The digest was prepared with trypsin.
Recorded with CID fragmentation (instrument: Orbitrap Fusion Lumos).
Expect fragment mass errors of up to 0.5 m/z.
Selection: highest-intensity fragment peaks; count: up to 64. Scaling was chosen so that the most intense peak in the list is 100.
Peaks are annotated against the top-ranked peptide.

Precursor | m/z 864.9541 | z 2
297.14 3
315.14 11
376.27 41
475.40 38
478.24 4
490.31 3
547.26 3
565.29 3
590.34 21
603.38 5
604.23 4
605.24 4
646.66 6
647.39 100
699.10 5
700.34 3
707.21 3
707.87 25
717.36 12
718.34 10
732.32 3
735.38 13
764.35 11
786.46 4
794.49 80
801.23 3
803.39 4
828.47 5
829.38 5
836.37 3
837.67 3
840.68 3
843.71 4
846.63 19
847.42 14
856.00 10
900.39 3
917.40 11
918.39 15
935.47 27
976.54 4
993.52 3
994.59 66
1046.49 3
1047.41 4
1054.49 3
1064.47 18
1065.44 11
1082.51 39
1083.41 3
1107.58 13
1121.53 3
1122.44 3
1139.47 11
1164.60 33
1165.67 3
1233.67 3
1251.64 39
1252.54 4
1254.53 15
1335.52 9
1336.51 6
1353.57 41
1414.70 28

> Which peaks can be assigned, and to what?
376.27 [y1]; 475.40 [y2]; 590.34 [y3]; 647.39 [y4]; 794.49 [y5]; 994.59 [y7]; 1107.58 [y8]; 1164.60 [y9]; 1251.64 [y10]; 1414.70 [y11]; 707.87 [y11(2+)]; 764.35 [y12(2+)]; 315.14 [b3]; 478.24 [b4]; 565.29 [b5]; 735.38 [b7]; 935.47 [b9]; 1082.51 [b10]; 1139.47 [b11]; 1254.53 [b12]; 1353.57 [b13]; 976.54 [y7-H2O]; 1233.67 [y10-H2O]; 297.14 [b3-H2O]; 547.26 [b5-H2O]; 605.24 [b6-NH3]; 717.36 [b7-H2O]; 917.40 [b9-H2O]; 918.39 [b9-NH3]; 1064.47 [b10-H2O]; 1121.53 [b11-H2O]; 1335.52 [b13-H2O]; 836.37 [a8]; 1054.49 [a10]; 856.00 [parent-H2O(2+)]; 1083.41 [b10+i]; 1165.67 [y9+i]; 1252.54 [y10+i]

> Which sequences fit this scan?
NSIYSGLEAFGDVK(+229.16) 99%

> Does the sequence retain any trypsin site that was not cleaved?
Missed cleavages: none.

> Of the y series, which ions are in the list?
y1, y2, y3, y4, y5, y7, y8, y9, y10, y11 and y12.

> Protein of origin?
Hydroxymethylglutaryl-CoA synthase, cytoplasmic (HMGCS1, Q01581), residues 292 to 305.

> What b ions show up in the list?
b3, b4, b5, b7, b9, b10, b11, b12 and b13.